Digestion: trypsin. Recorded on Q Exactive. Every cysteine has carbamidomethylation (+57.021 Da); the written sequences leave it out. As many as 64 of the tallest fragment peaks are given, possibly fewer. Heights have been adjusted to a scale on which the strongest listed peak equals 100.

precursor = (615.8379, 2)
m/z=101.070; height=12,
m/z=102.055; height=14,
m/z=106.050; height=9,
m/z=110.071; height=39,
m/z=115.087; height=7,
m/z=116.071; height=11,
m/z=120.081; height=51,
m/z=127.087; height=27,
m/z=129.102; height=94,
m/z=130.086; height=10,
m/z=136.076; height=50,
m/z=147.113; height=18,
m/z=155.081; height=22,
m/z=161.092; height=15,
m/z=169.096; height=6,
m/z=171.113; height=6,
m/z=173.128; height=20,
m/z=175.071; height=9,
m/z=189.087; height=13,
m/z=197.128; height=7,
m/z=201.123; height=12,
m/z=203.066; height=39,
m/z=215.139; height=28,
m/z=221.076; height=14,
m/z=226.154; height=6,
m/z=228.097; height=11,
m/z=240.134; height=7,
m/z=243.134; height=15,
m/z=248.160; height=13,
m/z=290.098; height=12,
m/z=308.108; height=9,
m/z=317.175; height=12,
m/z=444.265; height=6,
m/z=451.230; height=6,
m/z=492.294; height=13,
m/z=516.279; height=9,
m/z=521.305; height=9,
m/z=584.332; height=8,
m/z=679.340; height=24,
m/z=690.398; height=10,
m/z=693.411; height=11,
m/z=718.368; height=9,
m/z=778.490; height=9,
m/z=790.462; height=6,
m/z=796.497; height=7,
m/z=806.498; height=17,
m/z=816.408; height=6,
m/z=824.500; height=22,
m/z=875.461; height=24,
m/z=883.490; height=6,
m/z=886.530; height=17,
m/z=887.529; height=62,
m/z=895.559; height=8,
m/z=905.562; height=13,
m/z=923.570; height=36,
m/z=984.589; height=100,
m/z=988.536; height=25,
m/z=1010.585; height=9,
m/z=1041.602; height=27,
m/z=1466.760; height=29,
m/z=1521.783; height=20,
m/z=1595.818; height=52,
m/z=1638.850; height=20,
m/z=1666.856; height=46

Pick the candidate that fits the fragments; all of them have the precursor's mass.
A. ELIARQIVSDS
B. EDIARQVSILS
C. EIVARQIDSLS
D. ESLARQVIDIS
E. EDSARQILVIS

A.

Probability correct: 99%
Annotation: 101.07 Q immonium | 102.06 a(1) | 106.05 y(1) | 203.07 y(2)-H2O | 215.14 a(2) | 221.08 y(2) | 243.13 b(2) | 290.10 y(3)-H2O | 308.11 y(3) | 693.41 b(6)-H2O | 796.50 a(7) | 806.50 b(7)-H2O | 824.50 b(7) | 875.46 y(8) | 905.56 b(8)-H2O | 923.57 b(8) | 988.54 y(9) | 1010.59 b(9)